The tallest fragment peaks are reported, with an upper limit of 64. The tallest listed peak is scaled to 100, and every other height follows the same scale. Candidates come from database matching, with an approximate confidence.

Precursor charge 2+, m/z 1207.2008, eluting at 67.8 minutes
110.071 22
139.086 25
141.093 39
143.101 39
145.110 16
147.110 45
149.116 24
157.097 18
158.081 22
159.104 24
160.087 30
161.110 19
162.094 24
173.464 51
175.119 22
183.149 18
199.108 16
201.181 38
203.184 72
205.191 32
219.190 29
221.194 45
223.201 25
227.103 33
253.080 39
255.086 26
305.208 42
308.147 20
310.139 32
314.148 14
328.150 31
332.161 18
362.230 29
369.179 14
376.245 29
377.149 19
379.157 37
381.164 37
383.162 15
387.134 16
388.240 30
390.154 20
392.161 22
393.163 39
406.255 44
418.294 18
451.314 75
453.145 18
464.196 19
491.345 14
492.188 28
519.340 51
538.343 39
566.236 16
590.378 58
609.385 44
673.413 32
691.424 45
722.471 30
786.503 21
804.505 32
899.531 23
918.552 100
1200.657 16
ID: (itraq8)-TLATLNPESSLFIIASK(itraq8) - very strong, 99%
Elemental formula: C96[13C]14H185N25[15N]2O32; Calculated mass: 2412.4089 Da; Bonds covered: 10 of 16; Order taken from the database: P7-I13
Peak identities: whole tag = 305.208, b1 = 406.255, y1 = 451.314, a2 = 491.345, b2 = 519.340, y2 = 538.343, b3 = 590.378, y3 = 609.385, b4-H2O = 673.413, b4 = 691.424, y4 = 722.471, b5-H2O = 786.503, b5 = 804.505, b6 = 918.552

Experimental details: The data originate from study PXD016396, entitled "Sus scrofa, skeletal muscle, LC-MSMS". The sample analysed here came from Sus scrofa domesticus. The protein sample was treated with trypsin for digestion. Acquisition: HCD on Orbitrap Fusion.